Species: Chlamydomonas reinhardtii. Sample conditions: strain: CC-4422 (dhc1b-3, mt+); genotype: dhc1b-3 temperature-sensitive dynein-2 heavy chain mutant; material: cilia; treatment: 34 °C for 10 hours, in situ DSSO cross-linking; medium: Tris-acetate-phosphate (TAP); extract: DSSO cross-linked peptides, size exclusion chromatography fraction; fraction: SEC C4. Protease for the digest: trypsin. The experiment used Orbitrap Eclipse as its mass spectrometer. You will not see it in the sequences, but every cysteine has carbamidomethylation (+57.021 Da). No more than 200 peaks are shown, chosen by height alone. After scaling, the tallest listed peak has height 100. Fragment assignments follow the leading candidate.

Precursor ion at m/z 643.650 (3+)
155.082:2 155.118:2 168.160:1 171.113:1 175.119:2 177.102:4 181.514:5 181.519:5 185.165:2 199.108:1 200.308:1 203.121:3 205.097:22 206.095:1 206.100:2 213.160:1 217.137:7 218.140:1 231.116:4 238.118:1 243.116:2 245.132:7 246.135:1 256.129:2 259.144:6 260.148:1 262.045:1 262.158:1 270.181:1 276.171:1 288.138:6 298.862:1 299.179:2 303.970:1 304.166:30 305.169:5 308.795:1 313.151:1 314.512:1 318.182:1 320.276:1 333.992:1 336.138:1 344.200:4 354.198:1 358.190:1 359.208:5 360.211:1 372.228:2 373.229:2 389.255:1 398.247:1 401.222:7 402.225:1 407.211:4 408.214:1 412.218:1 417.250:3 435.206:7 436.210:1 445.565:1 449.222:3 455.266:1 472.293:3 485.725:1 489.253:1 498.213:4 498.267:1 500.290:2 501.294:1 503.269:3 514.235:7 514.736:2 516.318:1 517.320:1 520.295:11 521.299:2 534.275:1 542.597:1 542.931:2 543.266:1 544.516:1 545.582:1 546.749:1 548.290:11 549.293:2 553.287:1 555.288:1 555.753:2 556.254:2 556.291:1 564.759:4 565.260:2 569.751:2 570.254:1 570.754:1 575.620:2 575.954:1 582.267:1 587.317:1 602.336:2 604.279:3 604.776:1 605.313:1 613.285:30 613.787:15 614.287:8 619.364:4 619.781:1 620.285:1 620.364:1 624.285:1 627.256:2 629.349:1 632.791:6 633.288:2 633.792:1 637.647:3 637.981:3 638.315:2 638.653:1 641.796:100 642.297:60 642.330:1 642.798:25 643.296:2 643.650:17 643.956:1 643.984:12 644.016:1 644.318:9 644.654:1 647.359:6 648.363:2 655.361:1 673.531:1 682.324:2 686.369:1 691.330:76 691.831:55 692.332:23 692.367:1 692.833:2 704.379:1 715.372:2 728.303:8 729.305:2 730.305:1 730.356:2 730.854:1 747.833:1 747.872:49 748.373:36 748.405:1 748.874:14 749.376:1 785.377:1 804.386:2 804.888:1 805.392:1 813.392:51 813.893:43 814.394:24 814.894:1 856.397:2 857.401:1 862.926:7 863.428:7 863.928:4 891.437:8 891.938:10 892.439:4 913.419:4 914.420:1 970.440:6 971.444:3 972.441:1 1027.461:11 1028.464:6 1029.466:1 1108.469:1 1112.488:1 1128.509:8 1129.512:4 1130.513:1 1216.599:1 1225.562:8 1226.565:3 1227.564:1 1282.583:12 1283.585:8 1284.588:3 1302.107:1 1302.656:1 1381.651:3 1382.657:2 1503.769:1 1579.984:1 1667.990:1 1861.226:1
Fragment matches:
155.082  int GP
171.113  int PT-28
175.119  y1
177.102  a2
185.165  int LV-28
199.108  int PT
203.121  int VM-28
205.097  b2
206.100  b2 iso1
213.160  int LV
217.137  int ML-28
218.140  int ML-28 iso1
231.116  int VM
238.118  int GPT-18
245.132  int ML
246.135  int ML iso1
256.129  int GPT
270.181  int LVG
276.171  a3
288.138  int GVM
304.166  b3
305.169  b3 iso1
313.151  int GPTG
344.200  int VML
401.222  int GVML
402.225  int GVML iso1
407.211  a4
408.214  a4 iso1
435.206  b4
436.210  b4 iso1
485.725  y8^2
498.213  y3
498.267  int PTGGGK
514.235  y9^2
514.736  y9^2 iso1
520.295  a5
521.299  a5 iso1
542.597  y15^3
542.931  y15^3 iso1
543.266  y15^3 iso2
548.290  b5
549.293  b5 iso1
555.753  y10-18^2
556.254  y10-18^2 iso1
564.759  y10^2
565.260  y10^2 iso1
575.620  y16^3
575.954  y16^3 iso1
604.279  y11-18^2
604.776  y11-18^2 iso1
613.285  y11^2
613.787  y11^2 iso1
614.287  y11^2 iso2
619.364  a6
620.364  a6 iso1
627.256  y4
629.349  b6-18
632.791  y12-18^2
633.288  y12-18^2 iso1
633.792  y12-18^2 iso2
637.647  prec-18^3
637.981  prec-18^3 iso1
638.315  prec-18^3 iso2
638.653  prec-18^3 iso3
641.796  y12^2
642.297  y12^2 iso1
642.798  y12^2 iso2
643.296  y12^2 iso3
643.650  prec^3
643.984  prec^3 iso1
644.318  prec^3 iso2
644.654  prec^3 iso3
647.359  b6
648.363  b6 iso1
682.324  y13-18^2
686.369  b7-18
691.330  y13^2
691.831  y13^2 iso1
692.332  y13^2 iso2
692.833  y13^2 iso3
704.379  b7
728.303  y5
729.305  y5 iso1
730.305  y5 iso2
747.872  y14^2
748.373  y14^2 iso1
748.874  y14^2 iso2
749.376  y14^2 iso3
804.386  y15-18^2
804.888  y15-18^2 iso1
805.392  y15-18^2 iso2
813.392  y15^2
813.893  y15^2 iso1
814.394  y15^2 iso2
814.894  y15^2 iso3
856.397  y6
857.401  y6 iso1
862.926  y16^2
863.428  y16^2 iso1
863.928  y16^2 iso2
891.437  y17^2
891.938  y17^2 iso1
892.439  y17^2 iso2
913.419  y7
914.420  y7 iso1
970.440  y8
971.444  y8 iso1
972.441  y8 iso2
1027.461  y9
1028.464  y9 iso1
1029.466  y9 iso2
1128.509  y10
1129.512  y10 iso1
1130.513  y10 iso2
1225.562  y11
1226.565  y11 iso1
1227.564  y11 iso2
1282.583  y12
1283.585  y12 iso1
1284.588  y12 iso2
1381.651  y13
1382.657  y13 iso1
Interpretation: FGVMLVGPTGGGKTECYR
P(correct): 0.99
PTMs: only the fixed ones
Chemical formula: C84H133N23O25S2
Calculated mass: 1927.9284 Da
Protein match: AAA+ ATPase domain-containing protein (CHLRE_14g627576v5, A0A2K3CYE9)
Residues: 1788-1805
Observed mass: 1927.928 Da